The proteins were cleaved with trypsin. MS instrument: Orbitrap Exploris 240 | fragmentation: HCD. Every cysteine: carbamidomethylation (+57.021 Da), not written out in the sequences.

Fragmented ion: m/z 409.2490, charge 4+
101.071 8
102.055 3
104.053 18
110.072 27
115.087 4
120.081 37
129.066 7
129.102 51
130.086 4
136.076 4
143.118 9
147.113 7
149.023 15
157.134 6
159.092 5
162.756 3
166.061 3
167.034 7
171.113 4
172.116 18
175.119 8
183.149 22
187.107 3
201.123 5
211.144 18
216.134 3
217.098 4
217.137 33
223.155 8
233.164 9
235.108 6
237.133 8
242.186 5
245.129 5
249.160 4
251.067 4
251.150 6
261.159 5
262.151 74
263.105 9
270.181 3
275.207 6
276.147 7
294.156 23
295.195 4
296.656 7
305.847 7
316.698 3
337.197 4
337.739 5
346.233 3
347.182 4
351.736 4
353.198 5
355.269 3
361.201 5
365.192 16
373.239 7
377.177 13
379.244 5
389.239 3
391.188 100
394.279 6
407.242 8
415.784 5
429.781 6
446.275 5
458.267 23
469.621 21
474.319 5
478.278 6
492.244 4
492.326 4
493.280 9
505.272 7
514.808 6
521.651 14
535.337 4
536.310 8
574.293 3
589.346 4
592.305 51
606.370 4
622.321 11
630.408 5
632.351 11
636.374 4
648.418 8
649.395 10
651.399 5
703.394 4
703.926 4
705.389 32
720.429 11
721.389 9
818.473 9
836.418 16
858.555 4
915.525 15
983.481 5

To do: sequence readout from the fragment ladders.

The neutral mass calculated from the precursor m/z 409.2490 and charge 4+ is 1632.967 Da.

Starting from water plus a proton (19.018), the y series reads from the C-terminus:
y1 175.119: +156.101 = R
y2 262.151: +87.032 = S
y3 377.177: +115.026 = D
y4 505.272: +128.095 = K
y5 592.305: +87.033 = S
y6 705.389: +113.084 = L/I
y7 818.473: +113.084 = L/I
y8 915.525: +97.052 = P
End of the y ladder to MH+: 718.45 = a gap (residues unknown)

Take a proton (1.007) as the start and read the b series from the N-terminus:
b? 129.066: +128.059 = a gap, perhaps Q, or A + G
b? 365.192: +236.126 = a gap, perhaps H + V
b? 478.278: +113.086 = L/I
b? 606.370: +128.092 = K

The complement of y 915.525 lies 113.09 from b 606.370: L/I

From these steps alone: <gap 128.059><gap 236.126>LKLPLLSKDSR. L is written for L/I.

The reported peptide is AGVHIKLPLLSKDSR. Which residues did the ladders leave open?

AG weighs 128.059, for the gap of 128.059.
VH weighs 236.127, for the gap of 236.126.
Whole peptide: calculated 1632.968 Da, measured 1632.967.

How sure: high
Ion assignments: 262.151 [y2] | 592.305 [y5] | 705.389 [y6] | 110.072 [imm H] | 294.156 [internal GVH] | 458.267 [y8²⁺] | 469.621 [y12³⁺] | 365.192 [b4] | 915.525 [y8] | 521.651 [y14³⁺] | 377.177 [y3] | 818.473 [y7] | 407.242 [internal GVHI] | 101.071 [a2] | 175.119 [y1] | 505.272 [y4] | 296.656 [y5²⁺] | 305.847 [y8³⁺] | 129.066 [b2] | 478.278 [b5] | 514.808 [y9²⁺] | 353.198 [y6²⁺] | 379.244 [internal HIK] | 347.182 [b4-H2O] | 337.197 [a4] | 589.346 [b6-NH3] | 492.326 [internal HIKL] | 606.370 [b6] | 703.926 [y12²⁺] | 574.293 [y5-H2O] | 355.269 [internal IKL]